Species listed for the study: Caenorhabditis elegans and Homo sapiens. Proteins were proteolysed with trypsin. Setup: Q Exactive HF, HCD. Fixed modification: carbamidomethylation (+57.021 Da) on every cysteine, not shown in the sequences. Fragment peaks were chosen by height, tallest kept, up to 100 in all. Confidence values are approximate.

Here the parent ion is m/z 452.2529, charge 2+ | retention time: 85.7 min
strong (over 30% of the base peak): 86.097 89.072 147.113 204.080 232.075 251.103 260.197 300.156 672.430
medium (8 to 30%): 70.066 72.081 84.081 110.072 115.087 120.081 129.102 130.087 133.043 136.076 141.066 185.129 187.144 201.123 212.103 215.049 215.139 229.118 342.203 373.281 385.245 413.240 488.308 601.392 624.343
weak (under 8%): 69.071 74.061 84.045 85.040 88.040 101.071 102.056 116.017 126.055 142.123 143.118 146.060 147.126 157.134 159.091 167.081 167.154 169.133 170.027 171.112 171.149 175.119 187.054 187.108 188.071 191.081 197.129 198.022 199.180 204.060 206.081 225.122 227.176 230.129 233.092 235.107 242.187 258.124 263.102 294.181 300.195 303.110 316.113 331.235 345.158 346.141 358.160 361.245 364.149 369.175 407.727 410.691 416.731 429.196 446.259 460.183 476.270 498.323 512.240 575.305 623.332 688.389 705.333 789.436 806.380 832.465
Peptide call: ACAIDILK (near certain)
Chemical formula: C39H70N10O12S; Precursor error: +1.9 ppm; Bond coverage: 7 of 7; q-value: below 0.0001; From protein: Succinate dehydrogenase [ubiquinone] flavoprotein subunit, mitochondrial (sdha-1, Q09508); Organism: Caenorhabditis elegans; Measured neutral mass: 902.491 Da
Peak assignments:
y1 147.113
y2 260.197
y3 373.281
y4 488.308
y5 601.392
y6 672.430
y7 832.465
y7²⁺ 416.731
b2 232.075
b3 303.110
y1-H2O 129.102
y1-NH3 130.087
y2-H2O 242.187
y7-H2O²⁺ 407.727
a2 204.080
AID internal 300.156
IDI internal 342.203
CAI internal 345.158
AIDI internal 413.240
CAID internal 460.183
imm. K-NH3 84.081
imm. L/I 86.097
imm. D 88.040
imm. C(cam) 133.043